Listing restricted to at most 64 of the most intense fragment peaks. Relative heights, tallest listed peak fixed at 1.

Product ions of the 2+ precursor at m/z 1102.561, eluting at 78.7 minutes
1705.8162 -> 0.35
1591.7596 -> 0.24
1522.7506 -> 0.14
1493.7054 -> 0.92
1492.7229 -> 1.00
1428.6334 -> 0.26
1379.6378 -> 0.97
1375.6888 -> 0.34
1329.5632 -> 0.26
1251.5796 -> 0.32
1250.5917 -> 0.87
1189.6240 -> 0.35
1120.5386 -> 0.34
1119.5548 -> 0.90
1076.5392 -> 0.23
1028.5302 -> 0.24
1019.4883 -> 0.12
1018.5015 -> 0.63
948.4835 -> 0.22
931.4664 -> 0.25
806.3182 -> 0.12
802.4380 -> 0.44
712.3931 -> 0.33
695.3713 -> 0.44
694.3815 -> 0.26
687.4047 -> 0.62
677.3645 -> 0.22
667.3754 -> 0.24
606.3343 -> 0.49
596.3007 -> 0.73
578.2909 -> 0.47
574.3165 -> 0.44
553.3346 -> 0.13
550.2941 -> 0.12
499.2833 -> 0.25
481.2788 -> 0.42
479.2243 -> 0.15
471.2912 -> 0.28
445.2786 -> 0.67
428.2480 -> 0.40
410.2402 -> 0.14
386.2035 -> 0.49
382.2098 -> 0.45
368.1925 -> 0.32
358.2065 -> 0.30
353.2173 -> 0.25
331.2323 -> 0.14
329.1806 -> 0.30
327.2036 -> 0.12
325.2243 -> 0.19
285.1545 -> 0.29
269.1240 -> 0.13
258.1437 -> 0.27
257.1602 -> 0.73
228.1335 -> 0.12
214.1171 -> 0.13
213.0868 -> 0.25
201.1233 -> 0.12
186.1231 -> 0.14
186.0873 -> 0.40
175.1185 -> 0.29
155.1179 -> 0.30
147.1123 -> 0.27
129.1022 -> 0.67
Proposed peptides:
* GAGVTLNVLEMTSEDLENALK | 0.99
Modified residues: none
Formula: C93H158N24O35S
Calculated monoisotopic mass: 2203.1042 Da
Backbone bonds with an ion: 17 of 20
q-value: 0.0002
Measured neutral mass: 2203.107 Da
Order taken from the database: G1-G3, A19-L20
Fragment matches:
ion	m/z
y1-H2O	129.1022
y1	147.1123
b3	186.0873
int(NV-CO)	186.1231
int(VT)	201.1233
int(NV)	214.1171
int(LN)	228.1335
a4	257.1602
int(GVT)	258.1437
b4	285.1545
int(LNV)	327.2036
int(TLN)	329.1806
y3	331.2323
a5	358.2065
b5-H2O	368.1925
b5	386.2035
y4-NH3	428.2480
y4	445.2786
a6	471.2912
b6-H2O	481.2788
b6	499.2833
y5	574.3165
b7-NH3	596.3007
y6	687.4047
b8-H2O	694.3815
b8-NH3	695.3713
b8	712.3931
y7	802.4380
y8	931.4664
y9	1018.5015
y10	1119.5548
y11	1250.5917
y12	1379.6378
y13	1492.7229
y14	1591.7596
y15	1705.8162

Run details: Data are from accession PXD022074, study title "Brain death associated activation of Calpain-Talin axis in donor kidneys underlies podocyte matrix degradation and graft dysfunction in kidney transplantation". Biological source: Homo sapiens. Recorded for this sample: run type: fraction series; material: kidney cortex biopsy, pooled; fraction: gel slice 09. Digest: trypsin. The measurements were made on Q Exactive HF.